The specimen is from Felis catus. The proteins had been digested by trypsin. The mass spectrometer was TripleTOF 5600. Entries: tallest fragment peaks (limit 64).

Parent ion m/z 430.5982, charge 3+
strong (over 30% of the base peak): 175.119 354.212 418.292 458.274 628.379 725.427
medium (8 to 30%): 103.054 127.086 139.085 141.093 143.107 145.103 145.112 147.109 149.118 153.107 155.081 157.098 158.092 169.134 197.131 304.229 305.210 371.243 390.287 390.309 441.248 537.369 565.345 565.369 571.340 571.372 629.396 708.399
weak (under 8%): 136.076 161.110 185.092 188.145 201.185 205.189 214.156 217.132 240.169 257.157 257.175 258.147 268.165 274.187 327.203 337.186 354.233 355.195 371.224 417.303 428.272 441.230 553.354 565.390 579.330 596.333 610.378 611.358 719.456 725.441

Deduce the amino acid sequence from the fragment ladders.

The precursor at m/z 430.5982, charge 3+, has a neutral mass of 1288.773 Da.

y ions: C-terminus first, starting mass water plus a proton (19.018):
y1 175.119: +156.101 = R
y2 274.187: +99.068 = V
y3 371.243: +97.056 = P
y4 458.274: +87.031 = S
y6 628.379: +170.105 = tentatively A + V, or G + L/I, order unknown
y7 725.427: +97.048 = P
Last y ion to whole peptide (MH+): 564.35 = tentatively F + L/I, after taking off the terminal +304.21, order unknown

b series, reading in from the N-terminus, initial value a proton (1.007):
b1 418.292: +417.285 = L/I with the terminal +304.21
b2 565.369: +147.077 = F

Combined: (+304.21)-LFP{170.105}SPVR. These steps give only the mass of each gap. I and L are not distinguished.

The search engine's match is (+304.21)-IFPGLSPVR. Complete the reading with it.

GL accounts for the 170.105 gap (calc. 170.106).
Total: 1288.781 Da calculated, 1288.773 Da from the precursor.

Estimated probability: 99%
Ions assigned: 127.086 [internal-PG-CO]; 155.081 [internal-PG]; 157.098 [internal-SP-CO]; 158.092 [y1-NH3+]; 169.134 [internal-PV-CO]; 175.119 [y1+]; 185.092 [internal-SP]; 197.131 [internal-PV]; 257.157 [y2-NH3+]; 258.147 [internal-GLS]; 268.165 [internal-PGL]; 274.187 [y2+]; 354.212 [y3-NH3+]; 371.243 [y3+]; 390.309 [a1+]; 418.292 [b1+]; 441.248 [y4-NH3+]; 458.274 [y4+]; 537.369 [a2+]; 553.354 [y5-H2O+]; 565.369 [b2+]; 610.378 [y6-H2O+]; 611.358 [y6-NH3+]; 628.379 [y6+]; 708.399 [y7-NH3+]; 725.427 [y7+]